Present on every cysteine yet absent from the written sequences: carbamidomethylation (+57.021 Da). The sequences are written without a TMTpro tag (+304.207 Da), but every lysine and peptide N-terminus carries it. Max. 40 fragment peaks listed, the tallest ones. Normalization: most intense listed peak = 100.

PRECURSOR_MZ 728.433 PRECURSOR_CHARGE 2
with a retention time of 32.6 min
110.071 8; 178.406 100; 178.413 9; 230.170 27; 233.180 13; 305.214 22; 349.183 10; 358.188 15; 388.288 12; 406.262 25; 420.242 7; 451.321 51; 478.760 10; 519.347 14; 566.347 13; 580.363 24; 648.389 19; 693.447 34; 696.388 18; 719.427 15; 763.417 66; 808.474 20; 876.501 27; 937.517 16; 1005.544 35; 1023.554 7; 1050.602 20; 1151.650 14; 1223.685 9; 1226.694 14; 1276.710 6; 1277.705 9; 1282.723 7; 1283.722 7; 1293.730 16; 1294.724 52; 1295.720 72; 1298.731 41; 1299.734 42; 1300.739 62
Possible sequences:
* TLEDLEK - 70%
* TLEDIEK - 30%
Leucine and isoleucine cannot be told apart here.
Neutral mass: 1454.851 Da
Annotation for the first candidate:
110.071 8 (?); 178.406 100 (?); 178.413 9 (?); 230.170 27 (?); 233.180 13 (?); 305.214 22 (cleaved tag); 349.183 10 (?); 358.188 15 (?); 388.288 12 (?); 406.262 25 (b1); 420.242 7 (?); 451.321 51 (y1); 478.760 10 (?); 519.347 14 (b2); 566.347 13 (?); 580.363 24 (y2); 648.389 19 (b3); 693.447 34 (y3); 696.388 18 (?); 719.427 15 (p-H2O^2); 763.417 66 (b4); 808.474 20 (y4); 876.501 27 (b5); 937.517 16 (y5); 1005.544 35 (b6); 1023.554 7 (?); 1050.602 20 (y6); 1151.650 14 (?); 1223.685 9 (?); 1226.694 14 (?); 1276.710 6 (?); 1277.705 9 (?); 1282.723 7 (?); 1283.722 7 (?); 1293.730 16 (?); 1294.724 52 (?); 1295.720 72 (?); 1298.731 41 (?); 1299.734 42 (?); 1300.739 62 (?)

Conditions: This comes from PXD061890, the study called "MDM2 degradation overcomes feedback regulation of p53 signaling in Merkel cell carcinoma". Organism of origin: Homo sapiens. Proteins were subjected to digestion with trypsin. Fragmentation: HCD; instrument: Orbitrap Fusion Lumos.